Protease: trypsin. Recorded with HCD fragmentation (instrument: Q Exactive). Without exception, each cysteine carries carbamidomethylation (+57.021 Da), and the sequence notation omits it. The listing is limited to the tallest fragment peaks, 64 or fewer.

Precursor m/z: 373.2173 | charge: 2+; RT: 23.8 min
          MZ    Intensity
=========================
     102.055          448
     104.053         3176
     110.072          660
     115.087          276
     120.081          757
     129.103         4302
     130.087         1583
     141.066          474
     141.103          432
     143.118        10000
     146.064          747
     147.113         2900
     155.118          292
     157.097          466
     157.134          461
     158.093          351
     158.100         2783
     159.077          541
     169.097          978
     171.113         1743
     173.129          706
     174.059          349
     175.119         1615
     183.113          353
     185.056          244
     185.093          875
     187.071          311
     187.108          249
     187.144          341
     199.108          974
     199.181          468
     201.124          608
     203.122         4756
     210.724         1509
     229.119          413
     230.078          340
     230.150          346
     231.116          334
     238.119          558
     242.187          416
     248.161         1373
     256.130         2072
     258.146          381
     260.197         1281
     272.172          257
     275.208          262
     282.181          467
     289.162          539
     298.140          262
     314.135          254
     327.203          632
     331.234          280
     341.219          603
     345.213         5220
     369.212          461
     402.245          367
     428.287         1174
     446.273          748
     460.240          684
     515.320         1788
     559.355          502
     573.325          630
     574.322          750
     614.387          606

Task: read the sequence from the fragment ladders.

Precursor neutral mass is 744.420 Da (m/z 373.2173, charge state 2+).

The y series goes from the C-terminus, and its starting value is water plus a proton (19.018):
y1 147.113: +128.095 = K
y2 260.197: +113.084 = L/I
y3 331.234: +71.037 = A
y4 428.287: +97.053 = P
y5 515.320: +87.033 = S
y6 614.387: +99.067 = V
Between the last y ion and the whole peptide (MH+): 131.04 = M

The matching sequence is MVSPALK, which has a calculated mass of 744.420 Da. Note that the steps do not separate L from I.

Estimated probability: 99%
Labelled peaks: a2 203.122, y1-H2O 129.103, Imm-M 104.053, y1 147.113, int. SPA 256.130, y5 515.320, y1-NH3 130.087, y2 260.197, y4 428.287, y6 614.387, int. SPA-H2O 238.119, int. PAL 282.181, int. SPAL 369.212, y2-H2O 242.187, b2 231.116, y3 331.234